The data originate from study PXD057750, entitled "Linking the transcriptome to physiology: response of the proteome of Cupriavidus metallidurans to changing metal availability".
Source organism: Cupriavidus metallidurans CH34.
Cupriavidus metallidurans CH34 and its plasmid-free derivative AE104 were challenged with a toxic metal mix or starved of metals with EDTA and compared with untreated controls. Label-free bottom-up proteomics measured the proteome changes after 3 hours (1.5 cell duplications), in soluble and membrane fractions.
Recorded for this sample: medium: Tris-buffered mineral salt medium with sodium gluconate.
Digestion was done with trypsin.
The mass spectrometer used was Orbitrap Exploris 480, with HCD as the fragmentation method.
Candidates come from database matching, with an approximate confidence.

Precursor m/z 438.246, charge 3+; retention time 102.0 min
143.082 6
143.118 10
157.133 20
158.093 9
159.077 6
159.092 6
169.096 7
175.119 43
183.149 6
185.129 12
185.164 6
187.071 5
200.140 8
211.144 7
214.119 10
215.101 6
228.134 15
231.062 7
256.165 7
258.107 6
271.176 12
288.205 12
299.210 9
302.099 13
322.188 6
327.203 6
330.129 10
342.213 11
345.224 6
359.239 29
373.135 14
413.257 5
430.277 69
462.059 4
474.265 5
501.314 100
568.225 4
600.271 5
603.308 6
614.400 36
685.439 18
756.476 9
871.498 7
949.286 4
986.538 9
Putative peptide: GGIVDDAALAAALR
Match confidence: secure
Mods: none
Molecular formula: C56H97N17O19
Monoisotopic mass: 1311.7147 Da
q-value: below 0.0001
Protein's organism: Cupriavidus metallidurans
Neutral mass: 1311.716 Da
Fragment assignments: 143.082 = int(AA), 157.133 = int(AL-CO), 158.093 = y(1)-NH3, 159.077 = int(DA-CO), 175.119 = y(1), 185.129 = int(AL), 187.071 = int(DA), 200.140 = a(3), 214.119 = int(AAA), 215.101 = int(VD), 228.134 = b(3), 231.062 = int(DD), 256.165 = int(AAL), 258.107 = int(DAA), 271.176 = y(2)-NH3, 288.205 = y(2), 299.210 = a(4), 302.099 = int(DDA), 327.203 = b(4), 330.129 = int(VDD), 342.213 = y(3)-NH3, 359.239 = y(3), 373.135 = int(DDAA), 413.257 = y(4)-NH3, 430.277 = y(4), 501.314 = y(5), 614.400 = y(6), 685.439 = y(7), 756.476 = y(8), 871.498 = y(9), 986.538 = y(10)